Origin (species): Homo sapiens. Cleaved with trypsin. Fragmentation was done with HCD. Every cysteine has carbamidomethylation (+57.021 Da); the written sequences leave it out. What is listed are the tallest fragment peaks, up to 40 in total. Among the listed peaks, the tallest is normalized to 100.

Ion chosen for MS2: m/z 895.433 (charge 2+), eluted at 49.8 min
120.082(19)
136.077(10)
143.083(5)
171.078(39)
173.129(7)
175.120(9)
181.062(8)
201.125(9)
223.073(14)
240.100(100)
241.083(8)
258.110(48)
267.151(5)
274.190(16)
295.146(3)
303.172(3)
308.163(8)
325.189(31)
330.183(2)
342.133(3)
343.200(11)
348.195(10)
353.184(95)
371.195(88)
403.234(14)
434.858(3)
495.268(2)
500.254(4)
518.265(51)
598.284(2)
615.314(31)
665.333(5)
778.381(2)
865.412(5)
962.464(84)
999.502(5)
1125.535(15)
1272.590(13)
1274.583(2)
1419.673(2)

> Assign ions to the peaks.
- 175.120: y1 +R
- 274.190: y2 +V
- 403.234: y3 +E
- 615.314: y5 +PD
- 778.381: y6 +Y
- 865.412: y7 +S
- 962.464: y8 +P
- 1125.535: y9 +Y
- 1419.673: y11 +FF
- 171.078: b1 +[+42.0106]-Q
- 258.110: b2 +S
- 371.195: b3 +L
- 518.265: b4 +F
- 665.333: b5 +F
- 598.284: y5-17
- 240.100: b2-18
- 241.083: b2-17
- 353.184: b3-18
- 500.254: b4-18
- 143.083: a1
- 343.200: a3
- 173.129: int(SL-28)
- 201.125: int(SL)
- 267.151: int(FF-28)
- 295.146: int(FF)
- 330.183: int(SLF-18)
- 342.133: int(PDE)
- 348.195: int(SLF)
- 495.268: int(SLFF)
- 120.082: F immonium
- 136.077: Y immonium

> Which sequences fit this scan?
  [+42.0106]-QSLFFYPSYPDEVR 0.99